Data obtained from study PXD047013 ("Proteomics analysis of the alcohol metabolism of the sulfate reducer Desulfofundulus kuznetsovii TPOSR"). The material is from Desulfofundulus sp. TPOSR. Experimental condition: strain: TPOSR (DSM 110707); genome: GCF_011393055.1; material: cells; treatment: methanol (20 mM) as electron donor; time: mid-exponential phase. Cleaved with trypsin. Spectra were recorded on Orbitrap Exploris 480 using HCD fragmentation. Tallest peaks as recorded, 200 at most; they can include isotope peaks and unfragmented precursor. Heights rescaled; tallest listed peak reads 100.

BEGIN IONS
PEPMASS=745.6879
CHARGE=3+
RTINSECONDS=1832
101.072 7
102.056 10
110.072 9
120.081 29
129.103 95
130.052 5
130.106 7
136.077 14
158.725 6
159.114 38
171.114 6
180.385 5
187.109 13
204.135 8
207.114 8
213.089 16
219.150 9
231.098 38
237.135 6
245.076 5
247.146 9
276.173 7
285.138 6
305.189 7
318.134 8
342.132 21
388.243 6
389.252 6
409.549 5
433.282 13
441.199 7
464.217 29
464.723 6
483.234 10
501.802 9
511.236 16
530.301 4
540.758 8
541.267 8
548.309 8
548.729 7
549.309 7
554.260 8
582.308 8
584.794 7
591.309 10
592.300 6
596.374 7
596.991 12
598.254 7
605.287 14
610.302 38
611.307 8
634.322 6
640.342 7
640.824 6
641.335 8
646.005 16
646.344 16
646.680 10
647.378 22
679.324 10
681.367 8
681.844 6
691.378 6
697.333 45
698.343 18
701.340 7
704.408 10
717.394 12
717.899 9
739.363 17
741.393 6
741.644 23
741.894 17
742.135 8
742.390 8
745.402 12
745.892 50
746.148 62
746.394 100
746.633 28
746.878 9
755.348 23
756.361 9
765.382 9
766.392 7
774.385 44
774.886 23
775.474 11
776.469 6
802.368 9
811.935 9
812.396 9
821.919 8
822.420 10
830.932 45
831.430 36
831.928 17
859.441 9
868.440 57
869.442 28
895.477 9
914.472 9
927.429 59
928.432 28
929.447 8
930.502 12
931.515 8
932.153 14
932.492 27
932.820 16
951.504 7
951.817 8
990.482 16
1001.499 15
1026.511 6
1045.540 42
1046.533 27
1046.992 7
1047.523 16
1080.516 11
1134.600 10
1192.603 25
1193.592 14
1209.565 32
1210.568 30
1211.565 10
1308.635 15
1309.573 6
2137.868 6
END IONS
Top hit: VFQQHDLPDEVPEFHVSPD
Estimated confidence: 99%
Modifications: none
Elemental formula: C101H143N25O33
Calculated mass: 2234.0280 Da
Intensity explained: 30%
Protein match: Tyrosine--tRNA ligase (tyrS, A0A1M6F513)
Termini: one end was not made by the enzyme
Matched peaks: immonium Q at 101.072, immonium E at 102.056, immonium H at 110.072, immonium F at 120.081, y2-H2O at 213.089, a2 at 219.150, y2 at 231.098, b2 at 247.146, y3 at 318.134, internal PDE at 342.132, internal DLPD at 441.199, y8^2 at 464.217, internal PEFH at 511.236, b9^2 at 540.758, y5 at 554.260, b10^2 at 605.287, internal PEFHV at 610.302, internal PEFHV 13C at 611.307, internal PEFHVS at 697.333, y6 at 701.340, b6 at 755.348, b7 at 868.440, b7 13C at 869.442, y8 at 927.429, y8 13C at 928.432, y9 at 1026.511, b9 at 1080.516, b10 at 1209.565, b10 13C at 1210.568, b10 13C2 at 1211.565, b11 at 1308.635